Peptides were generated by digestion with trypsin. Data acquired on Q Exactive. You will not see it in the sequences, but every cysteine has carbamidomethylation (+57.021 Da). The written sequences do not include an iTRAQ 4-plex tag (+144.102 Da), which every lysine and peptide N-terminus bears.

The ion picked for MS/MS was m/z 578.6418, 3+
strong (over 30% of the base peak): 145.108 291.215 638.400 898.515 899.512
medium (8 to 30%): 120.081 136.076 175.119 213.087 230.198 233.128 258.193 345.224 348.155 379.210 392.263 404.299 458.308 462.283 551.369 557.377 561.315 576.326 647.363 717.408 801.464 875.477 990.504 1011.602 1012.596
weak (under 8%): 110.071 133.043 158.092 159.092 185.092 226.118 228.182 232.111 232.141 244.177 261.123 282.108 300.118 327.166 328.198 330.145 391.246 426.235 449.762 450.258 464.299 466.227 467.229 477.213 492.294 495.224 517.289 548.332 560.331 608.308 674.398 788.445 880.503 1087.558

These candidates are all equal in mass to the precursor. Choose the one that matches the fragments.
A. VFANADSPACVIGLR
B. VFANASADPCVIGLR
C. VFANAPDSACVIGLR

The answer is C. The counts of b and y ions that match are 12 for A, 11 for B and 14 for C.

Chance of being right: 99%
Peak labels: 145.108 [intact tag], 576.326 [b4], 647.363 [b5], 717.408 [y6], 175.119 [y1], 458.308 [y4], 875.477 [y8], 462.283 [b3], 557.377 [y5], 120.081 [Imm-F], 345.224 [y3], 990.504 [y9], 788.445 [y7], 391.246 [b2], 282.108 [PDS-H2O internal], 1087.558 [y10], 244.177 [b1], 133.043 [Imm-C(cam)], 300.118 [PDS internal], 158.092 [y1-NH3], 548.332 [a4], 328.198 [y3-NH3]